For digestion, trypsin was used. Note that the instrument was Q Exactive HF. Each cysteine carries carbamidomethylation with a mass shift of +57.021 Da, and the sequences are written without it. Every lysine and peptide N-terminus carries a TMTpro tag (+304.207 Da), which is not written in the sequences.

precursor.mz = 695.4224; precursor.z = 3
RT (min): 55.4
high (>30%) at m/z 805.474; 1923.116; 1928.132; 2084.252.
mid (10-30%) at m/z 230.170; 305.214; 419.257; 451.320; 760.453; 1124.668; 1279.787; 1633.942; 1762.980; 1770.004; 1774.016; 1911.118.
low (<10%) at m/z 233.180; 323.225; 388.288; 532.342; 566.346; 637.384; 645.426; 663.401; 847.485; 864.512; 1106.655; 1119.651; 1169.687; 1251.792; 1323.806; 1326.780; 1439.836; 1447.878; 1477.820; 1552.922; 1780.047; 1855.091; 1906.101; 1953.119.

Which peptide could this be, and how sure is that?
1) NILDSKPAAN[+0.9840]K: 0.99

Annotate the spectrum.
- 305.21: cleaved tag
- 419.26: b1
- 451.32: y1
- 532.34: b2
- 566.35: y2
- 637.38: y3
- 645.43: b3
- 760.45: b4
- 805.47: y5
- 847.49: b5
- 1251.79: a6
- 1279.79: b6
- 1439.84: y8
- 1447.88: b8
- 1552.92: y9
- 1633.94: b10
- 2084.25: precursor

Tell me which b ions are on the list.
b1, b2, b3, b4, b5, b6, b8 and b10.